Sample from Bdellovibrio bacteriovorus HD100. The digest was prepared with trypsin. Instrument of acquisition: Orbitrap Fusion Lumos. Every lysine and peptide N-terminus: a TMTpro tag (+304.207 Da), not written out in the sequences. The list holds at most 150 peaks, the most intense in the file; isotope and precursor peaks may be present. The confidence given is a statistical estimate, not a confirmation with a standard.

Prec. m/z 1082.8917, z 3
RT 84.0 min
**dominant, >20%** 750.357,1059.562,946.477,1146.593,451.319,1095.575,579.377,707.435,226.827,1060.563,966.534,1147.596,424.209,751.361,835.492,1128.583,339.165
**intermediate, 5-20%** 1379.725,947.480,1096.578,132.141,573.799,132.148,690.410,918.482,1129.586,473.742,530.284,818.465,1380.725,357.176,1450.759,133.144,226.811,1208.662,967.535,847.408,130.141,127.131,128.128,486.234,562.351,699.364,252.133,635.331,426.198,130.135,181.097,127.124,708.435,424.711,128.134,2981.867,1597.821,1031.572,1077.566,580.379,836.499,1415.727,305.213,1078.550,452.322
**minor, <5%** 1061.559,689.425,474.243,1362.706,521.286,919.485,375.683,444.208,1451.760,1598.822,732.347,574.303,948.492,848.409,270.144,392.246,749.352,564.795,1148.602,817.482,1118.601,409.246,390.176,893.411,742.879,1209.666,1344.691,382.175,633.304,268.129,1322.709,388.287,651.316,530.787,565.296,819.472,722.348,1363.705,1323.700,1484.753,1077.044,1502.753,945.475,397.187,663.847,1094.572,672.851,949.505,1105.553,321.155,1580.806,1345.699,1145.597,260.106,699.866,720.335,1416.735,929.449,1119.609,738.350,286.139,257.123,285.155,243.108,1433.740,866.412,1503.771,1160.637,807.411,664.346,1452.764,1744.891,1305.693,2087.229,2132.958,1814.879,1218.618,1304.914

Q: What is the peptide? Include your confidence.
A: SENDPVLSPTASFFAGNIEMQQQK
Confidence: 0.99

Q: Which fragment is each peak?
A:
750.357  b4
1059.562  b7
946.477  b6
1146.593  b8
451.319  y1
1095.575  y6
579.377  y2
707.435  y3
1060.563  b7 iso1
966.534  y5
1147.596  b8 iso1
751.361  b4 iso1
835.492  y4
1128.583  b8-H2O
339.165  int. NIE-H2O
1379.725  y9
947.480  b6 iso1
1096.578  y6 iso1
132.141  tag reporter
132.148  tag reporter
690.410  y3-NH3
918.482  a6
1129.586  b8-H2O iso1
818.465  y4-NH3
1380.725  y9 iso1
357.176  int. NIE
1450.759  y10
133.144  tag reporter
1208.662  y7
967.535  y5 iso1
847.408  b5
130.141  tag reporter
127.131  tag reporter
128.128  tag reporter
562.351  y2-NH3
252.133  int. PTA-H2O
635.331  b3
426.198  int. NDPV
130.135  tag reporter
127.124  tag reporter
708.435  y3 iso1
128.134  tag reporter
1597.821  y11
1031.572  a7
1077.566  y6-H2O
580.379  y2 iso1
836.499  y4 iso1
1415.727  b11
305.213  cleaved tag
1078.550  y6-NH3
452.322  y1 iso1
1061.559  b7 iso2
689.425  y3-H2O
1362.706  y9-NH3
521.286  b2
919.485  a6 iso1
1451.760  y10 iso1
1598.822  y11 iso1
732.347  b4-H2O
948.492  b6 iso2
848.409  b5 iso1
270.144  int. PTA
392.246  b1
1148.602  b8 iso2
817.482  y4-H2O
1118.601  a8
390.176  int. FAGN
1209.666  y7 iso1
1344.691  b10
382.175  int. SFF
268.129  int. SPT-H2O
1322.709  y8
651.316  int. PTASFF
819.472  y4-NH3 iso1
1363.705  y9-NH3 iso1
1484.753  b12-H2O
1502.753  b12
1580.806  y11-NH3
1345.699  b10 iso1
260.106  int. MQ
1416.735  b11 iso1
929.449  b6-NH3
1119.609  a8 iso1
286.139  int. SPT
257.123  int. QQ
285.155  int. GNI
243.108  int. AGN
1433.740  y10-NH3
1452.764  y10 iso2
1744.891  y12

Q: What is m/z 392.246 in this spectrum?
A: mz=392.246; ion=b1; description=the first residue (S), charge 1+

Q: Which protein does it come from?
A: Putative serine/threonine protein phosphatase (Bd2641, Q6MJX5), residues 304 to 327.

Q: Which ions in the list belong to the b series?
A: b1, b2, b3, b4, b5, b6, b7, b8, b10, b11 and b12.

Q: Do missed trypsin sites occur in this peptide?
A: No missed sites.